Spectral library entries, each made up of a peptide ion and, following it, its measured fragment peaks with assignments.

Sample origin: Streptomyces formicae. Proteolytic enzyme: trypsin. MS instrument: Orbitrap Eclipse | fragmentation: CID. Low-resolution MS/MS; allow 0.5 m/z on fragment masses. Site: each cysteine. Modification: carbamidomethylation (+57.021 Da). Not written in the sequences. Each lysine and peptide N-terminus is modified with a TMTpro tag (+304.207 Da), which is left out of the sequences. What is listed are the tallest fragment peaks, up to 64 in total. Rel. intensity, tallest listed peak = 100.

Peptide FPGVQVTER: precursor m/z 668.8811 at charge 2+
1210.75 → 3
1206.65 → 3
1182.61 → 16
1181.58 → 24
1180.60 → 24
1179.59 → 44
1178.60 → 51
1177.66 → 16
1176.58 → 20
1175.62 → 12
1163.57 → 3 b8 M+1
1162.69 → 13 b8
1107.51 → 7
1033.66 → 4
1032.50 → 4
932.57 → 9 b6
912.75 → 3
886.46 → 13 y8 M+1
885.47 → 100 y8
885.01 → 4
868.40 → 4 y8-NH3
836.95 → 4
836.44 → 18
833.46 → 7 b5
826.34 → 4
808.40 → 3
750.87 → 3
750.41 → 4
706.96 → 3
705.30 → 3 b4
660.31 → 8
659.84 → 13 precursor-H2O++
657.08 → 4
651.69 → 4
651.21 → 5
648.22 → 5
647.55 → 14
646.77 → 7
642.92 → 15
642.52 → 25
634.57 → 3
634.06 → 4
633.56 → 5
632.25 → 3 y5
616.98 → 6
616.31 → 64
608.84 → 5
607.33 → 5
606.82 → 4
606.43 → 4 b3
578.22 → 4
548.26 → 3
546.25 → 4
522.27 → 3
488.21 → 3
452.97 → 3
452.25 → 65 b1
451.25 → 6
424.26 → 18 a1
417.14 → 3
388.15 → 3 y3-NH3
353.21 → 3
306.04 → 3
305.18 → 3
Match probability: 99%

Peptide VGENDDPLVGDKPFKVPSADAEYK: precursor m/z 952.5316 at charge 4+
1416.64 → 19 b11 M+1
1415.62 → 24 b11
1360.73 → 9
1359.69 → 17
1359.21 → 7
1350.71 → 10
1314.01 → 7
1312.71 → 10 b16++
1283.63 → 12
1283.18 → 16 y15++
1282.69 → 19
1255.01 → 8
1243.56 → 10 b9
1218.76 → 53
1218.28 → 83
1217.79 → 87
1216.94 → 34
1212.88 → 15
1212.18 → 13
1211.87 → 7
1196.67 → 9 y13++
1193.41 → 10
1186.47 → 13
1185.57 → 33 y8 M+1
1184.58 → 60 y8
1168.69 → 9
1145.47 → 8
1144.54 → 7 b8
1135.64 → 12
1119.79 → 11 b23+++
1117.64 → 7
1065.73 → 15
999.04 → 34
998.50 → 16
997.53 → 12
997.10 → 14 y19+++
980.96 → 8
980.56 → 15 y12++
935.38 → 34 b6 M+1
934.48 → 83 b6
929.43 → 7 y5
926.41 → 17 y17+++
925.33 → 8
924.90 → 13
924.44 → 15 b12++
895.96 → 9
888.83 → 14 y16+++
876.56 → 9
875.81 → 37
875.35 → 63 b16+++
866.25 → 8
865.79 → 7
855.98 → 10
855.56 → 11 y15+++
845.95 → 8
845.56 → 9
842.55 → 15
842.11 → 11
819.33 → 19 b5
815.59 → 12 y4 M+1
814.48 → 22 y4
798.96 → 9
798.27 → 100 y13+++
451.28 → 7 y1
Match probability: 99%

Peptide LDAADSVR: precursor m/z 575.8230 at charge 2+
1022.46 → 2
1021.48 → 4
1019.36 → 2
996.52 → 13
995.50 → 11
994.53 → 57
993.53 → 56
992.47 → 5
991.47 → 2
990.55 → 14
989.41 → 3
977.43 → 2 b7 M+1
976.49 → 16 b7
975.47 → 3
958.48 → 8 b7-H2O
922.39 → 2
921.51 → 12
877.50 → 13 b6
859.40 → 5 b6-H2O
846.36 → 2
791.38 → 5 b5 M+1
790.41 → 100 b5
765.36 → 2
733.29 → 11 y7
713.79 → 4
713.42 → 6
713.06 → 2
675.46 → 8 b4
656.85 → 8
619.82 → 5
619.27 → 3 y6 M+1
618.33 → 60 y6
604.36 → 5 b3
592.24 → 3
591.64 → 2
569.60 → 2
566.84 → 13 precursor-H2O++
566.35 → 2
563.98 → 5
560.46 → 2
557.78 → 2
554.75 → 18
549.73 → 6
548.19 → 2
540.65 → 2
534.18 → 2
533.71 → 3
533.26 → 57 b2
532.29 → 2
476.23 → 3 y4
418.27 → 13 b1
390.28 → 2 a1
386.74 → 2
385.74 → 2
362.16 → 3
361.66 → 4
361.16 → 76 y3
338.16 → 2
305.25 → 2
282.12 → 2
274.18 → 2 y2
254.16 → 2
230.20 → 5
175.07 → 4 y1
Match probability: 99%